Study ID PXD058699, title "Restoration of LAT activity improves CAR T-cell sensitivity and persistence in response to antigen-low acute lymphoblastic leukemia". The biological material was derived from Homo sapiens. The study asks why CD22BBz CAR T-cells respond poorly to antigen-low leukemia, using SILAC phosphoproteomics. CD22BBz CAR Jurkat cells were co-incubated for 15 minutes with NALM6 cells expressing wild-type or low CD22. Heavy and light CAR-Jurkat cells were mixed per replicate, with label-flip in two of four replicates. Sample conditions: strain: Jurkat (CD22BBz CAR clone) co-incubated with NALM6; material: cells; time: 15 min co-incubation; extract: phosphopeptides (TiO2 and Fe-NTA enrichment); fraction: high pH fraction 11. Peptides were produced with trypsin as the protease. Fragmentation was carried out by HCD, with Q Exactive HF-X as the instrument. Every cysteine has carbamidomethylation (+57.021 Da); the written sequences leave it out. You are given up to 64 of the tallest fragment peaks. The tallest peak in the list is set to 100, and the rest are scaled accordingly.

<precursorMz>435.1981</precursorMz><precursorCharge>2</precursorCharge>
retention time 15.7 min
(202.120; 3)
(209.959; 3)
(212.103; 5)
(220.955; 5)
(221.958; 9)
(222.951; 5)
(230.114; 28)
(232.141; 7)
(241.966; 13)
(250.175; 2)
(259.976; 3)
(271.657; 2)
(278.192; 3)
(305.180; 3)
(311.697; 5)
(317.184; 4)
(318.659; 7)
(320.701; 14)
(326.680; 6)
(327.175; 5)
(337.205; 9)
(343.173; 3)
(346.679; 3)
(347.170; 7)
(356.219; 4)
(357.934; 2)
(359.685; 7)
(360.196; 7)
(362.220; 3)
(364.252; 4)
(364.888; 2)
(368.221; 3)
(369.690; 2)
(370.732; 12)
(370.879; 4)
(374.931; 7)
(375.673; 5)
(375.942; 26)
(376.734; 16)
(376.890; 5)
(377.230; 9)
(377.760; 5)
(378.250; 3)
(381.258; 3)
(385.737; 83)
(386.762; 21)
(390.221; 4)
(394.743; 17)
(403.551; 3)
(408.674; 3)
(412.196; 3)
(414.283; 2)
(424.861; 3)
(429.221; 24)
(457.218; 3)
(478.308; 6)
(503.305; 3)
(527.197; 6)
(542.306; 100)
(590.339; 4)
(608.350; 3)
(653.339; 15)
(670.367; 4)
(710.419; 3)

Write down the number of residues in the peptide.
Peptide length = 7 residues.

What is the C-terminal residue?
Residue: arginine (R).

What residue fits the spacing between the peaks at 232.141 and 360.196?
The two peaks differ by 128.055; this matches glutamine (Q), residue mass 128.059.

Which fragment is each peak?
y2 +GR = 232.141; y3 +Q = 360.196; y4 +S(ph) = 527.197; b2 +TQ = 230.114; y3-NH3 = 343.173; y4-H3PO4 = 429.221; y5-H3PO4 = 542.306; y5-H3PO4^2+ = 271.657; y6-H3PO4 = 670.367; y6-H2O^2+ = 375.673; b2-H2O = 212.103; a2 = 202.120

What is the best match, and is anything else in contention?
TQLS(ph)QGR
Assignment confidence: firm